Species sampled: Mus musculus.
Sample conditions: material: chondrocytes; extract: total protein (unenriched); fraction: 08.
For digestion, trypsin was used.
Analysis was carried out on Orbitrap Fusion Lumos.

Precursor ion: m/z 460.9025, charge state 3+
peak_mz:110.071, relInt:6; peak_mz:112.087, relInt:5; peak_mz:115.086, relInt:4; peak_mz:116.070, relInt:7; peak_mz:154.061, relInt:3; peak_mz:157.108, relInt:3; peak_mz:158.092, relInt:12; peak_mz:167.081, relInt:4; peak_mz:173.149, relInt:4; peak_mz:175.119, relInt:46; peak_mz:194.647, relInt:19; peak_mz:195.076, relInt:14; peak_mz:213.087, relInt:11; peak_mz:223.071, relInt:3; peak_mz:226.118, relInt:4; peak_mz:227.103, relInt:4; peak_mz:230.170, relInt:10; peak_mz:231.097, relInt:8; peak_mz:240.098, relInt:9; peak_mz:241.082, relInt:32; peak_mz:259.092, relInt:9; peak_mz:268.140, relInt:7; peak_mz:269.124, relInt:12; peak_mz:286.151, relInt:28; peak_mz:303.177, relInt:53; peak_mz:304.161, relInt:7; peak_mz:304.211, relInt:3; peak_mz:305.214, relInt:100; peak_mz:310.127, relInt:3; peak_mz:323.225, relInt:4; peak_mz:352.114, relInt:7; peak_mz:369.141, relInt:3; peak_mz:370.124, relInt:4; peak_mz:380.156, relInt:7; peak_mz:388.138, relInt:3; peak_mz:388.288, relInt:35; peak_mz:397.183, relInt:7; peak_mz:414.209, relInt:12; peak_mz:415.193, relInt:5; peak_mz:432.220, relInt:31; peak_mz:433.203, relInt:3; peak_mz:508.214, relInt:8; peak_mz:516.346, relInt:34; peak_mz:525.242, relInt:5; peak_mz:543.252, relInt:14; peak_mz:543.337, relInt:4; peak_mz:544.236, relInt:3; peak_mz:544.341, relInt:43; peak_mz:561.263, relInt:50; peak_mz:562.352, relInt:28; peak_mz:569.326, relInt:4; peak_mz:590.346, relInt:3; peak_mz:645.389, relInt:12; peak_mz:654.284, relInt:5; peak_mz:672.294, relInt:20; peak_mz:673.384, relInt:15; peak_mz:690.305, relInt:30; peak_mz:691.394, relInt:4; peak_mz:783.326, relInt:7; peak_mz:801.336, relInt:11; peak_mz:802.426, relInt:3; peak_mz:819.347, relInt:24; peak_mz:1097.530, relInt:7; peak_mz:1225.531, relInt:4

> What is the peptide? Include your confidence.
EK(tmtpro)EEEEQR
Assignment confidence: 0.99

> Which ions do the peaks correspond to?
305.214 → cleaved tag
303.177 → y2
561.263 → y4
175.119 → y1
544.341 → b2-H2O
241.082 → internal EE-H2O
432.220 → y3
690.305 → y5
562.352 → b2
286.151 → y2-NH3
819.347 → y6
672.294 → y5-H2O
673.384 → b3-H2O
543.252 → y4-H2O
414.209 → y3-H2O
158.092 → y1-NH3
801.336 → y6-H2O
259.092 → internal EE
231.097 → internal EE-CO
415.193 → y3-NH3
112.087 → immonium R-NH3
370.124 → internal EEE-H2O
691.394 → b3
802.426 → b4-H2O
157.108 → y1-H2O
544.236 → y4-NH3
388.138 → internal EEE